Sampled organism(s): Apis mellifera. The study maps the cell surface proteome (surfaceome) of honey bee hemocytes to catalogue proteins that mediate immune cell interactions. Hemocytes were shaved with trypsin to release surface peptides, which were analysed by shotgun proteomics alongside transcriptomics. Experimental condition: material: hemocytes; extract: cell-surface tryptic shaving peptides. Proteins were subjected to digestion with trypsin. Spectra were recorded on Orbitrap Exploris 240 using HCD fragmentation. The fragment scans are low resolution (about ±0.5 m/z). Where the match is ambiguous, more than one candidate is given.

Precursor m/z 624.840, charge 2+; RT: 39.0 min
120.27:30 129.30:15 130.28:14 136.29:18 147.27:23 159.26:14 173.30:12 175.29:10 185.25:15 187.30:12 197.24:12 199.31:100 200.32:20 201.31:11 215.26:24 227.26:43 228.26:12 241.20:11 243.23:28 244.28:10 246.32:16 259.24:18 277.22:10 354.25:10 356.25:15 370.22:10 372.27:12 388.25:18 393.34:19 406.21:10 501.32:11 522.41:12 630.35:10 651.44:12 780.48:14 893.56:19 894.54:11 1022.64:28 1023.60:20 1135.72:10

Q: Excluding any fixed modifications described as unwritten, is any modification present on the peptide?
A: No modifications to list.

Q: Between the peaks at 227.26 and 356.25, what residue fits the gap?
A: Gap 128.99: glutamate (E), residue mass 129.04.

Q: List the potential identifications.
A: {"ILELEEEFVK": 0.99}

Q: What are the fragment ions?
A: 120.27: immonium F | 147.27: y1 | 199.31: a2 | 227.26: b2 | 246.32: y2 | 356.25: b3 | 393.34: y3 | 522.41: y4 | 651.44: y5 | 780.48: y6 | 893.56: y7 | 894.54: y7+i | 1022.64: y8 | 1023.60: y8+i | 1135.72: y9

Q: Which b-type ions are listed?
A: b2 and b3.

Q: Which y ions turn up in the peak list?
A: y1, y2, y3, y4, y5, y6, y7, y8 and y9.

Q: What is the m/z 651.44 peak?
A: m/z 651.44 corresponds to y5, i.e. the last 5 residues (EEFVK), charge 1+.